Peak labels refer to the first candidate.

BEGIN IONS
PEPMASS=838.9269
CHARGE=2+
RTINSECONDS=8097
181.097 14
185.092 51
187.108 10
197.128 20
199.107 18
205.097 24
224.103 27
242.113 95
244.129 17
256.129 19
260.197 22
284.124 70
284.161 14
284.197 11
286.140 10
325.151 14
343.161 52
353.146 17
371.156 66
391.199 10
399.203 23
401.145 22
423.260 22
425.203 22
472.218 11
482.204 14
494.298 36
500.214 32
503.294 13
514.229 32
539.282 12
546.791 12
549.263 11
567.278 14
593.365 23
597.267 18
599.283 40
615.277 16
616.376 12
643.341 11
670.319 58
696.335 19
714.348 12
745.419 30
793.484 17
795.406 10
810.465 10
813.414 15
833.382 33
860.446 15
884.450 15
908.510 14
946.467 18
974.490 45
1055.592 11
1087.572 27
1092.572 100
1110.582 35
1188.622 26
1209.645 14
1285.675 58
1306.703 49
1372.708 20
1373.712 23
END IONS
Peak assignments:
y2 +LK	260.197
y3 +Y	423.260
y4 +A	494.298
y5 +V	593.365
y7 +TV	793.484
y8 +D	908.510
y9 +W(ox)	1110.582
y10 +V	1209.645
y11 +P	1306.703
b2 +SP	185.092
b3 +G	242.113
b4 +E	371.156
b6 +PV	567.278
y9-18	1092.572
y9-18^2	546.791
b3-18	224.103
b4-18	353.146
b6-18	549.263
a4	343.161
a6	539.282
internal PGE	284.124
internal PVW(ox)	399.203
internal PVW(ox)D	514.229
internal PVW(ox)DT	615.277
internal PVW(ox)DTV	714.348
Ranking: {"SPGEPVW(ox)DTVVAYLK": "90%"}
Modified residues: oxidation on W7; Molecular formula: C78H117N17O24; Mass error: -3.9 ppm; Explained intensity: 51%; Cleavages seen: 11 of 14; Protein's organism: Chlorobaculum tepidum; Stretches of unproven order: S1-P2, T9-V10, L14-K15

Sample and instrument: Organism(s): Chlorobaculum tepidum TLS. Conditions of this sample: material: whole cell lysate; time: 40 hours post incubation. The protease used was trypsin. MS2 fragmentation method: HCD.